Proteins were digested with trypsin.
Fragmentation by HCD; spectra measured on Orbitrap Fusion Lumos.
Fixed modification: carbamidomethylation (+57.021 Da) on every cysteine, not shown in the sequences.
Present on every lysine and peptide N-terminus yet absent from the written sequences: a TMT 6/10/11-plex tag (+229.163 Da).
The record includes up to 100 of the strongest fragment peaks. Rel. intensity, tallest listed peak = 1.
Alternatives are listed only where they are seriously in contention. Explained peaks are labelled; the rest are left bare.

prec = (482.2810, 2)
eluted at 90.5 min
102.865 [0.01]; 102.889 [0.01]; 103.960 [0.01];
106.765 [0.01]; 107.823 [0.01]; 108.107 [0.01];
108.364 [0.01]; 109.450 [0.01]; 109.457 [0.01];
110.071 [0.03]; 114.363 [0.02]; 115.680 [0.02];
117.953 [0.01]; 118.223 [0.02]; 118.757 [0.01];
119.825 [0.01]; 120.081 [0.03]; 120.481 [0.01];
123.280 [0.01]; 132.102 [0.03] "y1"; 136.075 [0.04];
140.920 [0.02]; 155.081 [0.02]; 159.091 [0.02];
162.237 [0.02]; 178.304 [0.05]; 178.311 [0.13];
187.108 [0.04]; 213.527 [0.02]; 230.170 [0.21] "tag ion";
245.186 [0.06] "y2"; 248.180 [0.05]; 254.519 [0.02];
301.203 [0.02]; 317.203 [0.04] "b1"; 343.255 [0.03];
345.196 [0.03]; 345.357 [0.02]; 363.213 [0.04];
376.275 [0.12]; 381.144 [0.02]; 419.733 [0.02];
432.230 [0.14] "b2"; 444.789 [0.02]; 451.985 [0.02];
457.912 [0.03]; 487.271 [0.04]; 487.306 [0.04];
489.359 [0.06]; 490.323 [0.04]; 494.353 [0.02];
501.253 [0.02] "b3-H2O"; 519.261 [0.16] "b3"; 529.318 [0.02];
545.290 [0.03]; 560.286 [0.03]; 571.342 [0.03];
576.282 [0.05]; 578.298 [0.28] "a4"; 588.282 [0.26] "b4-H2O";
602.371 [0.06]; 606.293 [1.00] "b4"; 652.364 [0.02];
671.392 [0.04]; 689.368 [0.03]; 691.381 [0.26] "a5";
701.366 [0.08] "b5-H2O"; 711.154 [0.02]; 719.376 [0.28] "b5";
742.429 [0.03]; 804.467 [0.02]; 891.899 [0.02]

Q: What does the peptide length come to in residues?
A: It has 7 residues.

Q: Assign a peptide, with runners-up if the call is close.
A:
* SDSSIIL (0.98)

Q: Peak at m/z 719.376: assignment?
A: The peak at m/z 719.376 belongs to b5, i.e. the first 5 residues (SDSSI), charge 1+.

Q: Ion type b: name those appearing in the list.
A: b1, b2, b3, b4 and b5.

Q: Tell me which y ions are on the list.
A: y1 and y2.